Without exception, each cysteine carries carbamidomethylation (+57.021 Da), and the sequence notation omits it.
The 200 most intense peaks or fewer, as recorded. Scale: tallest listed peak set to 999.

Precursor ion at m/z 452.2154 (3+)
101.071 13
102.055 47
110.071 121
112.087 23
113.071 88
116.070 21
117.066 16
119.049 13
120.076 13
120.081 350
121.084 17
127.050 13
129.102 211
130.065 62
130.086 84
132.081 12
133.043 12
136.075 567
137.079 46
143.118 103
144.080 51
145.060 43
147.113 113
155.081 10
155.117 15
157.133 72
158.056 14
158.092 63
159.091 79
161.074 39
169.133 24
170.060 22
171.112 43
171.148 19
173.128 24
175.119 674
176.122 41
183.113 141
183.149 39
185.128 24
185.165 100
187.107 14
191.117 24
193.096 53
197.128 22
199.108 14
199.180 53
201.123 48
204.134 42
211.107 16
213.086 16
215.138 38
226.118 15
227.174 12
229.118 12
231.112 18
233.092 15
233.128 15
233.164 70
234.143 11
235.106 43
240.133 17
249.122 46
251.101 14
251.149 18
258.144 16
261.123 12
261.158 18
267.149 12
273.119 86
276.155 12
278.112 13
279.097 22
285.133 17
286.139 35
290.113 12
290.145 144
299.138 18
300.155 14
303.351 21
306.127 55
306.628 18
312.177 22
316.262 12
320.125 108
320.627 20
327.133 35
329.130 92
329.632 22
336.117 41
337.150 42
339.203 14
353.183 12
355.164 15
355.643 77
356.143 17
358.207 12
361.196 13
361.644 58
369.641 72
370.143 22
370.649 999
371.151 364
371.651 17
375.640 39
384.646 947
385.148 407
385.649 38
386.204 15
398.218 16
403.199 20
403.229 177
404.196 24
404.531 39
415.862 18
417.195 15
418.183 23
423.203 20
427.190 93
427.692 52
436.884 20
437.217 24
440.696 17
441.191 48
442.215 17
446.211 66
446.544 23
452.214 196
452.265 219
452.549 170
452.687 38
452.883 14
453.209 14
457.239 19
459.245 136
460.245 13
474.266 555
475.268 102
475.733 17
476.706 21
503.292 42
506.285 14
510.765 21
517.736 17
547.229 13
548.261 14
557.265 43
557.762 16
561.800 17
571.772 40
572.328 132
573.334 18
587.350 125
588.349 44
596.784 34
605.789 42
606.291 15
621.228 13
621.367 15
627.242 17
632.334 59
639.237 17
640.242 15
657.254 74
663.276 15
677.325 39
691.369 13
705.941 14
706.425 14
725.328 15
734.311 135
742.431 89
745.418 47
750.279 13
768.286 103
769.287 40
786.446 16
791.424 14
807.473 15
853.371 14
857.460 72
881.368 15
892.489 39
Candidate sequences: {"SGPYVPEIAIDR, carrying a calcium ion in place of two protons (+37.947 Da) at an undetermined site": 0.90}
Precursor neutral mass: 1353.624 Da
Peak labels:
  112.087 imm R-NH3
  117.066 a2
  127.050 b2-H2O
  136.075 imm Y
  137.079 imm Y+i
  145.060 b2
  158.092 y1-NH3
  175.119 y1
  176.122 y1+i
  273.119 y2-NH3
  290.145 y2
  300.155 int(AID)
  386.204 y3-NH3
  403.229 y3
  404.196 y10^3
  417.195 y7-H2O^2
  423.203 y11^3
  446.211 parent-H2O^3
  446.544 parent-H2O^3+i
  452.214 parent^3
  452.549 parent^3+i
  452.883 parent^3+2i
  457.239 y4-NH3
  474.266 y4
  475.268 y4+i
  475.733 y8^2
  548.261 y9-H2O^2
  557.265 y9^2
  557.762 y9^2+i
  587.350 y5
  588.349 y5+i
  596.784 y10-H2O^2
  605.789 y10^2
  606.291 y10^2+i
  750.279 b7-H2O
  768.286 b7
  769.287 b7+i
  853.371 a8
  881.368 b8

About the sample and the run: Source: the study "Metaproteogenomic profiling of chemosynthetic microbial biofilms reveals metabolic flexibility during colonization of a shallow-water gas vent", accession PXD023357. Proteins extracted in Laemmli buffer with DTT, sonication, 95 °C, then urea; SDS-PAGE in-gel tryptic digest; label-free nanoLC-MS/MS on C18 with Q Exactive HF, data-dependent top-20 HCD; X!Tandem search against metagenomes. Protein digestion was performed with trypsin.